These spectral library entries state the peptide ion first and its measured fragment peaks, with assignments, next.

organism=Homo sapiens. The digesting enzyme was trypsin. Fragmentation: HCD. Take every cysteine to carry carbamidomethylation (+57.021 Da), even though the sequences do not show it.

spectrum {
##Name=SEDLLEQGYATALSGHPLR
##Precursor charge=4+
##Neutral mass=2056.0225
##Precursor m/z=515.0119
# MZ | intensity | assignment
101.071 | 0.182 | imm. Q
102.055 | 0.263 | imm. E
110.072 | 0.215 | imm. H
120.081 | 0.343 | 
129.066 | 0.123 | 
129.102 | 0.251 | 
136.076 | 1.000 | imm. Y
145.097 | 0.161 | int. AT-CO
155.081 | 0.109 | int. AT-H2O
157.133 | 0.177 | 
168.068 | 0.112 | 
173.092 | 0.227 | int. AT
175.119 | 0.309 | y(1)
189.087 | 0.233 | a(2)
193.097 | 0.242 | int. GY-CO
199.180 | 0.121 | 
201.123 | 0.229 | int. LS
217.081 | 0.241 | b(2)
221.091 | 0.120 | int. GY
225.159 | 0.188 | 
226.119 | 0.148 | 
229.118 | 0.185 | int. DL
332.108 | 0.535 | b(3)
341.220 | 0.124 | 
385.256 | 0.477 | y(3)
390.230 | 0.200 | y(7)++
409.692 | 0.135 | 
425.750 | 0.135 | y(8)++
445.192 | 0.246 | b(4)
464.333 | 0.116 | 
476.272 | 0.160 | y(9)++
511.790 | 0.153 | y(10)++
522.315 | 0.118 | y(4)
534.252 | 0.258 | 
579.333 | 0.274 | y(5)
666.370 | 0.667 | y(6)
779.454 | 0.388 | y(7)
850.486 | 0.292 | y(8)
951.546 | 0.166 | y(9)
1022.577 | 0.118 | y(10)
}
P(correct): 99%

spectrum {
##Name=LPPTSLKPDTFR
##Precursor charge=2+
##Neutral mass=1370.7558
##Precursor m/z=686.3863
# MZ | intensity | assignment
120.081 | 0.025 | imm. F
175.119 | 0.041 | y(1)
183.150 | 0.242 | a(2)
211.144 | 0.242 | b(2)
247.145 | 0.033 | 
301.151 | 0.082 | 
401.863 | 0.024 | 
414.233 | 0.042 | 
423.235 | 0.081 | y(3)
561.733 | 0.145 | 
581.317 | 0.363 | y(10)++
592.325 | 0.025 | 
620.837 | 0.034 | y(11)-H2O++
629.844 | 1.000 | y(11)++
635.318 | 0.157 | y(5)
671.657 | 0.100 | 
677.384 | 0.157 | precursor-H2O++
677.887 | 0.164 | precursor-H2O++ 13C
678.376 | 0.096 | 
678.856 | 0.109 | 
680.356 | 0.033 | 
681.026 | 0.035 | 
681.667 | 0.025 | 
731.369 | 0.031 | 
733.369 | 0.044 | 
733.760 | 0.025 | 
737.455 | 0.037 | b(7)
763.413 | 0.047 | y(6)
847.414 | 0.041 | 
878.921 | 0.037 | 
885.983 | 0.042 | 
949.536 | 0.096 | b(9)
960.492 | 0.132 | 
963.542 | 0.074 | 
1073.584 | 0.034 | 
1082.478 | 0.036 | 
1083.503 | 0.034 | 
1161.627 | 0.585 | y(10)
1190.819 | 0.031 | 
1264.780 | 0.027 | 
}
P(correct): 99%

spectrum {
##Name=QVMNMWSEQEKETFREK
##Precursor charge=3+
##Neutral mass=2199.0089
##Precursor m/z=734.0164
# MZ | intensity | assignment
101.072 | 0.200 | a(1)
104.054 | 0.461 | imm. M
120.082 | 0.179 | imm. F
129.103 | 0.187 | y(1)-H2O
159.093 | 0.166 | imm. W
182.130 | 0.305 | 
183.114 | 0.521 | 
200.141 | 0.654 | a(2)
201.125 | 0.130 | 
210.125 | 0.215 | b(2)-H2O
218.061 | 0.213 | 
228.136 | 0.273 | b(2)
240.136 | 0.143 | 
246.093 | 0.372 | int. MN
414.185 | 0.171 | 
456.195 | 0.283 | b(4)-NH3
527.269 | 0.157 | 
578.306 | 0.130 | 
587.233 | 0.171 | b(5)-NH3
680.382 | 0.214 | y(5)
691.387 | 0.194 | 
697.326 | 0.217 | 
705.853 | 0.535 | y(11)++
722.340 | 0.168 | 
728.012 | 0.965 | precursor-H2O+++
798.892 | 0.705 | y(12)++
804.475 | 0.203 | 
809.420 | 0.281 | y(6)
864.414 | 0.368 | y(13)++
912.922 | 0.135 | y(14)-NH3++
921.436 | 0.402 | y(14)++
937.518 | 0.154 | y(7)
978.440 | 0.164 | y(15)-NH3++
986.959 | 0.624 | y(15)++
987.456 | 1.000 | y(15)++ 13C
1067.553 | 0.130 | 
1097.438 | 0.169 | 
1101.464 | 0.180 | 
1180.631 | 0.207 | 
1210.540 | 0.139 | 
}
P(correct): 99%

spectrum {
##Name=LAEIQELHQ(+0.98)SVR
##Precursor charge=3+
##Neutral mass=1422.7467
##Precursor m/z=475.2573
# MZ | intensity | assignment
136.076 | 0.049 | 
157.134 | 0.541 | a(2)
175.119 | 0.059 | y(1)
185.129 | 0.482 | b(2)
197.129 | 0.025 | 
199.181 | 0.099 | 
201.087 | 0.045 | int. AE
215.139 | 0.084 | int. EI-CO
227.176 | 0.045 | 
235.145 | 0.024 | 
242.151 | 0.047 | int. IQ
243.134 | 0.040 | int. EI
314.170 | 0.155 | b(3)
353.183 | 0.049 | int. EIQ-H2O
361.219 | 0.077 | y(3)
370.707 | 0.043 | y(6)++
371.194 | 0.024 | int. EIQ
426.224 | 0.023 | y(7)-H2O++
435.227 | 0.065 | y(7)++
490.257 | 0.226 | 
490.747 | 0.286 | y(8)-NH3++
499.259 | 0.221 | y(8)++
555.800 | 0.405 | y(9)++
581.282 | 0.055 | 
581.782 | 0.058 | 
602.804 | 0.024 | 
611.317 | 0.391 | y(10)-H2O++
620.322 | 0.950 | y(10)++
620.823 | 1.000 | y(10)++ 13C
627.324 | 0.182 | y(5)
637.829 | 0.023 | 
647.334 | 0.043 | 
655.349 | 0.080 | 
655.840 | 0.875 | y(11)++
656.341 | 0.995 | y(11)++ 13C
663.310 | 0.049 | 
722.349 | 0.142 | 
740.410 | 0.085 | y(6)
869.451 | 0.153 | y(7)
997.508 | 0.070 | y(8)
}
P(correct): 99%

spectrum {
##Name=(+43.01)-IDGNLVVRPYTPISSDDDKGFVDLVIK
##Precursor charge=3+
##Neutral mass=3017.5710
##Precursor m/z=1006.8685
# MZ | intensity | assignment
129.102 | 1.000 | a(1)
130.086 | 0.239 | y(1)-NH3
147.113 | 0.483 | y(1)
157.097 | 0.249 | b(1)
183.149 | 0.141 | 
229.118 | 0.125 | int. DL
242.186 | 0.083 | y(2)-H2O
260.197 | 0.655 | y(2)
272.124 | 0.235 | b(2)
287.098 | 0.260 | int. DGN
328.186 | 0.100 | int. VDL
329.145 | 0.130 | b(3)
359.265 | 0.182 | y(3)
362.171 | 0.104 | int. PYT
400.182 | 0.141 | int. DGNL
443.188 | 0.321 | b(4)
472.349 | 0.282 | y(4)
532.276 | 0.123 | 
556.272 | 0.446 | b(5)
587.374 | 0.140 | y(5)
655.340 | 0.107 | b(6)
686.444 | 0.082 | y(6)
716.408 | 0.081 | 
769.388 | 0.089 | y(14)++
874.460 | 0.123 | y(16)++
890.533 | 0.355 | y(8)
910.509 | 0.216 | b(8)
1018.629 | 0.119 | y(9)
1170.629 | 0.098 | b(10)
1228.662 | 0.092 | 
1243.684 | 0.126 | a(11)
1253.659 | 0.121 | b(11)-H2O
1254.657 | 0.147 | b(11)-NH3
1271.673 | 0.461 | b(11)
1274.121 | 0.133 | b(23)++
1431.746 | 0.085 | y(26)++
1450.743 | 0.093 | y(13)
1453.818 | 0.099 | a(13)
1481.811 | 0.155 | b(13)
1537.773 | 0.186 | y(14)
}
P(correct): 99%